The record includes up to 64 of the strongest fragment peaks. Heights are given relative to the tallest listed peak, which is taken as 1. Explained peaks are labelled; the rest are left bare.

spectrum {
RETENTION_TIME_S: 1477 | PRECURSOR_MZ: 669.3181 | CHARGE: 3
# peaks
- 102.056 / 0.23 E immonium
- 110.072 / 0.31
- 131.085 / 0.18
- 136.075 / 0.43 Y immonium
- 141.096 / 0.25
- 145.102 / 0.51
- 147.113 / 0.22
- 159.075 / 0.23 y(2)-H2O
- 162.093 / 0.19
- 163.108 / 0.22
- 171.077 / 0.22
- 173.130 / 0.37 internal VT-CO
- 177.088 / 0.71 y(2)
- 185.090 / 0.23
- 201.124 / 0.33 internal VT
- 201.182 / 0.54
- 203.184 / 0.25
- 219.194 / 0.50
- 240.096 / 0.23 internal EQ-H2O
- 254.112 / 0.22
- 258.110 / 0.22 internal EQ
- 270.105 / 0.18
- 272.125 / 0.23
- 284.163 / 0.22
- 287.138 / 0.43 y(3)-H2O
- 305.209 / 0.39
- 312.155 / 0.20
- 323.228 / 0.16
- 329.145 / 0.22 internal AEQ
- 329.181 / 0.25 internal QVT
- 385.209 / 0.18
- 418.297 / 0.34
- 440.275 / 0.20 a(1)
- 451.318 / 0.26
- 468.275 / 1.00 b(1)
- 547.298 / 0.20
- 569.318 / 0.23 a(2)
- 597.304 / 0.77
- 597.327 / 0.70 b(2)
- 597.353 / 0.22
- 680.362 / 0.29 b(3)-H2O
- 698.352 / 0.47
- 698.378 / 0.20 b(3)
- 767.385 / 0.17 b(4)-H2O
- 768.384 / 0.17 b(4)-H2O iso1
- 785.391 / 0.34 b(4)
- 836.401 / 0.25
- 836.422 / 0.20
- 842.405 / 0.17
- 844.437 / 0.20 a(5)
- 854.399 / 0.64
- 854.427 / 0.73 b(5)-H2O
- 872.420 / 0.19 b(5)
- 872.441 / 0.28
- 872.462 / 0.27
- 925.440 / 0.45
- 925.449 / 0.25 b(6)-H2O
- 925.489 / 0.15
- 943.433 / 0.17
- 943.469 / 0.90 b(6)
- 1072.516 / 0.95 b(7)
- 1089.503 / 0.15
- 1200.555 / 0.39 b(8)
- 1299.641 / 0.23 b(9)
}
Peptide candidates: {"[+304.2054]-YETSSAEQVTTSLQSA": "99%"}
Modified residues: an iTRAQ 8-plex tag on the N-terminus
Calculated mass: 2004.9794 Da
Mass error: -23.4 ppm
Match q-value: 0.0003

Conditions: Species: Arachis hypogaea. Experimental condition: run type: fraction series; material: shell; extract: high-pH reversed-phase peptide fraction; itraq channels: mixed treatment conditions. Digested with trypsin. The mass spectrometer was TripleTOF 5600.